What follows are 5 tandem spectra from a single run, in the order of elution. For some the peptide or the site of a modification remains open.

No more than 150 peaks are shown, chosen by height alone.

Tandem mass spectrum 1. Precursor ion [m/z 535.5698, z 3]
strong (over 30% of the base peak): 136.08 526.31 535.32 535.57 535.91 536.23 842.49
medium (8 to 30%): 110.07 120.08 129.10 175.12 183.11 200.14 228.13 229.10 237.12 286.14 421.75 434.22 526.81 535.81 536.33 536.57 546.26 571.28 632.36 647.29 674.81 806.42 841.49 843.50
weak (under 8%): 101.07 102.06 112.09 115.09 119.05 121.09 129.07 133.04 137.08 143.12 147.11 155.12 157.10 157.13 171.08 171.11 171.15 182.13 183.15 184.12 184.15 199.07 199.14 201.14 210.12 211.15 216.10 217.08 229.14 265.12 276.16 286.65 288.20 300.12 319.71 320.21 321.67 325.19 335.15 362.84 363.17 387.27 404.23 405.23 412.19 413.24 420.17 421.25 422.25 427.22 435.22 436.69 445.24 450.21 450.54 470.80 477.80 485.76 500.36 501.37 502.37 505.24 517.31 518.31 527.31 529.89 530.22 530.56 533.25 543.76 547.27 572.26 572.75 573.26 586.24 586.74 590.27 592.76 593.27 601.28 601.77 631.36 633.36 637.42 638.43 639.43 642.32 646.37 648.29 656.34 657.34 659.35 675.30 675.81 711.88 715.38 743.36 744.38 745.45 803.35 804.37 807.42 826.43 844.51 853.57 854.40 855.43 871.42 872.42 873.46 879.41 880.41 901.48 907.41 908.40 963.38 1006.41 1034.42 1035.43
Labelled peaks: no assignments
Proposed peptide: unknown

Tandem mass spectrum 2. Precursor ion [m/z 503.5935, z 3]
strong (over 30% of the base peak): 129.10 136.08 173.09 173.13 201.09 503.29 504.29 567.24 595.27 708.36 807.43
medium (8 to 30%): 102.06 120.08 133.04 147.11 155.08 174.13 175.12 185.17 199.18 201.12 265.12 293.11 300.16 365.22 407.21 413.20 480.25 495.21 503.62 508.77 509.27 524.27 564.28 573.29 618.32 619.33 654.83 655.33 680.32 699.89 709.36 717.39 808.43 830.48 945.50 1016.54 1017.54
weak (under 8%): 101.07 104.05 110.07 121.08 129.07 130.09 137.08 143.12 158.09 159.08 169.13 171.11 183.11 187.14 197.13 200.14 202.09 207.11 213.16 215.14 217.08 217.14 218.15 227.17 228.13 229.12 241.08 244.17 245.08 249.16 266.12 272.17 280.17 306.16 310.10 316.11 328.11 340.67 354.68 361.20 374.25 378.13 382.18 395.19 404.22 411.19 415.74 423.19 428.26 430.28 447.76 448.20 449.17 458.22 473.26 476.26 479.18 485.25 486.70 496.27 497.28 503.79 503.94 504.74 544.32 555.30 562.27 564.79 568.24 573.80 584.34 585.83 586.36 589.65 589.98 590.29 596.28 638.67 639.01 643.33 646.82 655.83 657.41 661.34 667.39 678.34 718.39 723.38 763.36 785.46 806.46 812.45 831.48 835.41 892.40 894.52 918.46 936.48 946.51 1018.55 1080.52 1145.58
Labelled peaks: y1 147.11 | y7 830.48 | y7 2+ 415.74 | y8 1016.54 | y8 2+ 508.77 | y9 1145.58 | y9 2+ 573.29 | y10 2+ 654.83 | b2 201.12 | y1-H2O 129.10 | y1-NH3 130.09 | y4-NH3 458.22 | y7-H2O 812.45 | y9-H2O 2+ 564.28 | b2-H2O 183.11 | a2 173.13 | imm(E) 102.06 | imm(Y) 136.08 | imm(Y) 13C 137.08 | a2 13C 174.13 | y8 2+ 13C 509.27 | y9-H2O 2+ 13C 564.79 | y9 2+ 13C 573.80 | y10 2+ 13C 655.33 | y10 2+ 13C2 655.83 | y7 13C 831.48 | y8 13C 1017.54 | y8 13C2 1018.55
Proposed peptide: TVYEWELLNDVK (0.40) / other (0.60)

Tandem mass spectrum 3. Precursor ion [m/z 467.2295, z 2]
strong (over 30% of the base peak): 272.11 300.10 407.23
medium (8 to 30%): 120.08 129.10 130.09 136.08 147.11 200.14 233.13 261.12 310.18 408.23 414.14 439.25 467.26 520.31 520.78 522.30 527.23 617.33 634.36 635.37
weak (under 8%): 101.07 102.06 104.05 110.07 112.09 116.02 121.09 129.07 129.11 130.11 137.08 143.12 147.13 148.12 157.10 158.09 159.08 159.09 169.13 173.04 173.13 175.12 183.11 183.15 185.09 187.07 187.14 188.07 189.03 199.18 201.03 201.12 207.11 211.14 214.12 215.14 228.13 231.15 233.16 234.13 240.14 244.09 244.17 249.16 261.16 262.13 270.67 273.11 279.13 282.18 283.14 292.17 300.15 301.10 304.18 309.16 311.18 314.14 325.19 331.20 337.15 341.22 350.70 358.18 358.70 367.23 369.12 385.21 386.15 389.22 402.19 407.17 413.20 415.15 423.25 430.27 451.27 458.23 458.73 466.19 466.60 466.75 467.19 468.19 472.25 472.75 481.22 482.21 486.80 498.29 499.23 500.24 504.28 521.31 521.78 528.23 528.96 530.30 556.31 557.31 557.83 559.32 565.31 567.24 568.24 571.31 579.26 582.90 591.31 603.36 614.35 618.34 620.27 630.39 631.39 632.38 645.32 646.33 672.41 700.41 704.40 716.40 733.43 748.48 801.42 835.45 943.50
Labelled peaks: y1 147.11 | y2 310.18 | y3 407.23 | y4 520.31 | y5 634.36 | y6 733.43 | b2 201.03 | b3 300.10 | b4 414.14 | b5 527.23 | y1-H2O 129.10 | y1-NH3 130.09 | y2-H2O 292.17 | y3-H2O 389.22 | y5-NH3 617.33 | y6-NH3 716.40 | y6-NH3 2+ 358.70 | a1 116.02 | a2 173.04 | a3 272.11 | a4 386.15 | prec-H2O 2+ 458.23 | int GV 157.10 | int IP-CO 183.15 | int NI-CO 200.14 | int IP 211.14 | int VN 214.12 | int NI 228.13 | int PY-CO 233.13 | int PY 261.12 | int NIP 325.19 | imm(Y) 136.08 | y1-H2O 13C 130.11 | imm(Y) 13C 137.08 | y1 13C 148.12 | int PY-CO 13C 234.13 | int PY 13C 262.13 | a3 13C 273.11 | b3 13C 301.10 | y2 13C 311.18 | y3 13C 408.23 | b4 13C 415.15 | y5-NH3 13C 618.34
Proposed peptide: C[Pyro-carbamidomethyl]GVNIPYK (0.75) / other (0.25)

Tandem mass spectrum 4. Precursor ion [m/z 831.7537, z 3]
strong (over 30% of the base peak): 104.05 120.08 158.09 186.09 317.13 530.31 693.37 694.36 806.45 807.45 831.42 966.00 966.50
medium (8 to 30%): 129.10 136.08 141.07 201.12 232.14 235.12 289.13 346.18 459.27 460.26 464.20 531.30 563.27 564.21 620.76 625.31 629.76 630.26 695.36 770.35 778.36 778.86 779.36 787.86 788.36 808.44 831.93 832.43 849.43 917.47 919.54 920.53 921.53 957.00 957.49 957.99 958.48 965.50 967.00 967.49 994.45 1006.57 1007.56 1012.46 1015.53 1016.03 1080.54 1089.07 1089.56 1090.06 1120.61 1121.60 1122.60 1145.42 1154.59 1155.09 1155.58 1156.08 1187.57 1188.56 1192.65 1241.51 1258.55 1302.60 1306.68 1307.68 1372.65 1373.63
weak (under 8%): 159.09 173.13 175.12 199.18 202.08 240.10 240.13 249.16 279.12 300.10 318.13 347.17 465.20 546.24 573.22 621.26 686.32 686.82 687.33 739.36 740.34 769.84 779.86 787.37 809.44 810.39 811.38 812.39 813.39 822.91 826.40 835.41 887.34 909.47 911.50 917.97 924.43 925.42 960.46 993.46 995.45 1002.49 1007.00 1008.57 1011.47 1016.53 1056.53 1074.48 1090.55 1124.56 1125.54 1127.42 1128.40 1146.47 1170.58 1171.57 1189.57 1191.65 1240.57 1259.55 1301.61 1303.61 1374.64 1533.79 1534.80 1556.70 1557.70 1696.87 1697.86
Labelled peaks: y1 175.12 | y2 232.14 | y3 346.18 | y4 459.27 | y5 530.31 | y6 693.37 | y7 806.45 | y8 919.54 | y9 1006.57 | y10 1120.61 | y11 1191.65 | y12 1306.68 | y14 1533.79 | y15 1696.87 | y16 2+ 917.47 | y17 2+ 966.00 | y18 2+ 1015.53 | y19 2+ 1089.07 | y20 2+ 1154.59 | b2 186.09 | b3 317.13 | b4 464.20 | b5 563.27 | b8 960.46 | b9 1074.48 | b10 1187.57 | b11 1302.60 | b12 1373.63 | b12 2+ 687.33 | b14 2+ 787.86 | y17-H2O 2+ 957.00 | y17-NH3 2+ 957.49 | y18-NH3 2+ 1007.00 | y19-NH3 2+ 1080.54 | b3-NH3 300.10 | b5-NH3 546.24 | b14-H2O 1556.70 | b14-H2O 2+ 778.86 | a2 158.09 | a3 289.13 | int SI-CO 173.13 | int SI 201.12 | int NS 202.08 | int PH 235.12 | int MF 279.12 | int PHYNL 625.31 | int PHYNLN[Deamidated] 740.34 | imm(M) 104.05 | imm(F) 120.08 | imm(Y) 136.08 | b3 13C 318.13 | b4 13C 465.20 | b14-H2O 2+ 13C 779.36 | b14-H2O 2+ 13C2 779.86 | b14 2+ 13C 788.36 | y16 2+ 13C 917.97 | y17-NH3 2+ 13C 957.99 | y17-NH3 2+ 13C2 958.48 | y17 2+ 13C 966.50 | y17 2+ 13C2 967.00 | y17 2+ 13C3 967.49 | y18 2+ 13C 1016.03 | y18 2+ 13C2 1016.53 | y20 2+ 13C 1155.09 | y20 2+ 13C2 1155.58 | y20 2+ 13C3 1156.08 | b10 13C 1188.56 | b10 13C2 1189.57 | y11 13C 1192.65 | b11 13C 1303.61 | y12 13C 1307.68 | b12 13C 1374.64 | y14 13C 1534.80 | b14-H2O 13C 1557.70
Proposed peptide: NAMFVPHYNLN[Deamidated]ANSIIYALNGR (0.90) / NAMFVPHYNLNAN[Deamidated]SIIYALNGR (0.10)
Localization is not certain.
Error: +4.9 ppm

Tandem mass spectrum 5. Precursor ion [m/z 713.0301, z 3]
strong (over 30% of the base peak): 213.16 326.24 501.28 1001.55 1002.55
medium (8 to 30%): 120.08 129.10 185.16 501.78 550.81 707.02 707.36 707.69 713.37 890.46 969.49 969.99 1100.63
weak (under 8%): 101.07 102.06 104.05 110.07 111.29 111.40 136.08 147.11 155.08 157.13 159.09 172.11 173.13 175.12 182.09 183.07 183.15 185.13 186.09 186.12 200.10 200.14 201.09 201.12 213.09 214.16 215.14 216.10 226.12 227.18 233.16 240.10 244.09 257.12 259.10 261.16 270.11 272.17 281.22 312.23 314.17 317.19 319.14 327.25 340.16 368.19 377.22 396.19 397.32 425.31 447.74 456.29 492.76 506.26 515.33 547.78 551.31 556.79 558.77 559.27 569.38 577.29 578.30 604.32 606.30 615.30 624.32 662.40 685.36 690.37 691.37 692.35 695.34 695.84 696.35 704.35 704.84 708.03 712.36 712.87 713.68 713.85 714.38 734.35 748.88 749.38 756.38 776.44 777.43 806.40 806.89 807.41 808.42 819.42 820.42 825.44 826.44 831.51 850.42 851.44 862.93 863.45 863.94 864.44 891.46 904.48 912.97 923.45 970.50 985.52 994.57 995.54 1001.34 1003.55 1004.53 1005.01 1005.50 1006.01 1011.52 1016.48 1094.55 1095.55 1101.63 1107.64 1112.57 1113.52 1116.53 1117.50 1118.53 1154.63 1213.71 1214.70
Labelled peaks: no assignments
Proposed peptide: no confident match

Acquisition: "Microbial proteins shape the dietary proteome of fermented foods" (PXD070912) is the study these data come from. Sample details: material: tempeh; extract: SDS lysate, S-Trap tryptic peptides. The sample was digested using trypsin. How were the spectra acquired? On Orbitrap Exploris 480, using HCD.